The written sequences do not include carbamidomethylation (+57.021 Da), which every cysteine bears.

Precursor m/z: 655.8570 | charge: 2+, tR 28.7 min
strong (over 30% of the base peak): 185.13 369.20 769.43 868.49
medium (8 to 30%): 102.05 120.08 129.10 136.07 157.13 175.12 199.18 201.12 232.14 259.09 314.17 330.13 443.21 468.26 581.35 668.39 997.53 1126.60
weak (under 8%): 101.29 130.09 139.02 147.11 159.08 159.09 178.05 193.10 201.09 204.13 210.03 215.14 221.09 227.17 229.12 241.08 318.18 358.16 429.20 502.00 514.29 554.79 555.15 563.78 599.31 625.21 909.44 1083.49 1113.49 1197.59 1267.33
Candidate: LAEEVTSLVHGR (very strong, 99%)
Elemental formula: C56H95N17O19 | Theoretical neutral mass: 1309.6990 Da | Precursor error: +0.3 ppm | Backbone bonds with an ion: 11 of 11 | Protein match: Tyrosine--tRNA ligase 1 (tyrS1, P22326) | Organism: Bacillus subtilis
Assigned peaks:
- y7, 769.43
- b2, 185.13
- y8, 868.49
- y3, 369.20
- y6, 668.39
- a2, 157.13
- y9, 997.53
- b4, 443.21
- y10, 1126.60
- y2, 232.14
- y4, 468.26
- internal-VT, 201.12
- b3, 314.17
- internal-EE, 259.09
- y1, 175.12
- y5, 581.35
- internal-AEE, 330.13
- imm(E), 102.05
- y10-H2O²⁺, 554.79
- internal-AEEV, 429.20
- internal-AE, 201.09
- y11, 1197.59
- y10²⁺, 563.78
- y11²⁺, 599.31
- internal-EE-H2O, 241.08
- internal-EV, 229.12

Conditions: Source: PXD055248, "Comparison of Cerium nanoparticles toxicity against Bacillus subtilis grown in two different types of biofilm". The sample analysed here came from Bacillus subtilis. The sample: strain: NCIB3610. The protease used was trypsin. Instrument | Q Exactive.